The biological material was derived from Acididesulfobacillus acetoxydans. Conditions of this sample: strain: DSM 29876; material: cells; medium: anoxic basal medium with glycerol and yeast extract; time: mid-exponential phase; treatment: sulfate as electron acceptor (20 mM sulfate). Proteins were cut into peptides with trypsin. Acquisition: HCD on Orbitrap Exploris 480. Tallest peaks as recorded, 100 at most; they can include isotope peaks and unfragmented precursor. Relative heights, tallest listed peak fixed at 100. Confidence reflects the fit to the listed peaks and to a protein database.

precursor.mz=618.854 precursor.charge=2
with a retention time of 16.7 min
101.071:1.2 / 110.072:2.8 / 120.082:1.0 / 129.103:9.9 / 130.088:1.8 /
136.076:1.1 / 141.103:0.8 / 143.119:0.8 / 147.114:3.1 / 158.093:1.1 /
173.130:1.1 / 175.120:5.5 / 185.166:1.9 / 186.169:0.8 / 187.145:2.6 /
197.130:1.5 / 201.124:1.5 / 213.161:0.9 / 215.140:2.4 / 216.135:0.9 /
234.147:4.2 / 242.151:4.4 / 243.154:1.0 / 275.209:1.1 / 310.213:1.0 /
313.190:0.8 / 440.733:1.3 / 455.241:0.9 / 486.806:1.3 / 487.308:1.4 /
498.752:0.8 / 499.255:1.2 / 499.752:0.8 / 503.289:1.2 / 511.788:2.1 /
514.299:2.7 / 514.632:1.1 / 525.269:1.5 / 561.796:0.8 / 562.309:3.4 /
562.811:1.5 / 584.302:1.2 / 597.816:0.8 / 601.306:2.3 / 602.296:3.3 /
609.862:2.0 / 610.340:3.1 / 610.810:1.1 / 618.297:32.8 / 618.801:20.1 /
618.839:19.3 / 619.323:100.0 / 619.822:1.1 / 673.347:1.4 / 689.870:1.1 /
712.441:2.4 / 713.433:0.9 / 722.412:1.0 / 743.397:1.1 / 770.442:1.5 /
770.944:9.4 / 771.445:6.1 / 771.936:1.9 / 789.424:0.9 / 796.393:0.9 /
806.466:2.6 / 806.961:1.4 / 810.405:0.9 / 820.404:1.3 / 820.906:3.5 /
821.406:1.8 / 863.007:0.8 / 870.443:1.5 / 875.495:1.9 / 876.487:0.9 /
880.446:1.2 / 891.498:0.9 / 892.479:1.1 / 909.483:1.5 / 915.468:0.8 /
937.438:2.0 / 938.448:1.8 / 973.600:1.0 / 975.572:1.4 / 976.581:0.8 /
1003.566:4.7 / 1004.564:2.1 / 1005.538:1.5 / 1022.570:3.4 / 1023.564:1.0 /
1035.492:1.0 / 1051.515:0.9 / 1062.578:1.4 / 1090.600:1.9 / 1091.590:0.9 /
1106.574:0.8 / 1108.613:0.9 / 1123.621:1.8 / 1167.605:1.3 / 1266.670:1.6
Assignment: LTLIRDYQSK
Probability correct: 0.99
Elemental formula: C55H93N15O17 | Calculated mass: 1235.6874 Da | Bonds covered: 8 of 9 | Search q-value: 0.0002 | Protein: Potassium-transporting ATPase ATP-binding subunit (kdpB, A0A8S0WQ34) | Order not shown by the fragments: R5-D6
Peak identities:
147.11,y1
234.15,y2
525.27,y4
796.39,y6
909.48,y7
455.24,y7²⁺
1022.57,y8
511.79,y8²⁺
1123.62,y9
562.31,y9²⁺
215.14,b2
712.44,b6
875.50,b7
1003.57,b8
1090.60,b9
129.10,y1-H2O
130.09,y1-NH3
216.14,y2-H2O
1005.54,y8-NH3
197.13,b2-H2O
310.21,b3-H2O
187.15,a2
975.57,a8
610.34,precursor-NH3²⁺
101.07,imm Q
136.08,imm Y
562.81,y9²⁺ iso1
976.58,a8 iso1
1004.56,b8 iso1
1023.56,y8 iso1